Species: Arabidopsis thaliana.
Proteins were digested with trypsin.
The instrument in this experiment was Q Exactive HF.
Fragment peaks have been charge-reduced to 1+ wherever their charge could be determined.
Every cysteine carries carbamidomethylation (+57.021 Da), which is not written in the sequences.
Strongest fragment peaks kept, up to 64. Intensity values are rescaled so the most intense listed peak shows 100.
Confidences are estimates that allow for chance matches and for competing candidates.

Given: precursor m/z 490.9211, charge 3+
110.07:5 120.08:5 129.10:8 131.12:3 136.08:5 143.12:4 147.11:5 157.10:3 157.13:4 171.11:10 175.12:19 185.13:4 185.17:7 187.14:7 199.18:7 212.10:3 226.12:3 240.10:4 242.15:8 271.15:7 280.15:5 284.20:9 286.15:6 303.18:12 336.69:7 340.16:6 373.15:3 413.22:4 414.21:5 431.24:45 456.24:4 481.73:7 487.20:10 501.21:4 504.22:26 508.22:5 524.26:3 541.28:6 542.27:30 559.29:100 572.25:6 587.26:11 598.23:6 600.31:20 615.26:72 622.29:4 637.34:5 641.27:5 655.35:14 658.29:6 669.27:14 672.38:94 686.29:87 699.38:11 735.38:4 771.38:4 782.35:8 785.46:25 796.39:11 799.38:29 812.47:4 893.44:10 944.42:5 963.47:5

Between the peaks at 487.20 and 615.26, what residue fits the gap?
The gap is 128.06, which matches glutamine (Q), residue mass 128.06.

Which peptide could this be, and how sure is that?
NPQM(+15.99)QALLQQQR
Estimated confidence: 0.99

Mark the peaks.
int(AL-CO) = 157.13, y(1)+ = 175.12, int(AL) = 185.13, b(2)+ = 212.10, int(PQ) = 226.12, int(LQ) = 242.15, y(4)++ = 280.15, y(2)-NH3+ = 286.15, y(2)+ = 303.18, y(5)++ = 336.69, b(3)+ = 340.16, int(PQM(+15.99)) = 373.15, y(3)-H2O+ = 413.22, y(3)-NH3+ = 414.21, y(3)+ = 431.24, b(4)+ = 487.20, int(PQM(+15.99)Q) = 501.21, y(4)-H2O+ = 541.28, y(4)-NH3+ = 542.27, y(4)+ = 559.29, int(PQM(+15.99)QA) = 572.25, a(5)+ = 587.26, b(5)-NH3+ = 598.23, b(5)+ = 615.26, b(6)-CH4SO+ = 622.29, y(5)-NH3+ = 655.35, a(6)+ = 658.29, b(6)-NH3+ = 669.27, y(5)+ = 672.38, b(6)+ = 686.29, b(7)-CH4SO+ = 735.38, a(7)+ = 771.38, b(7)-NH3+ = 782.35, y(6)+ = 785.46, b(7)+ = 799.38

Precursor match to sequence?
Using the theoretical m/z of 490.9209, one obtains an error of +0.4 ppm.

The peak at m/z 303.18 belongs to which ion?
m/z 303.18 is labelled y(2)+, which refers to the last 2 residues (QR), charge 1+.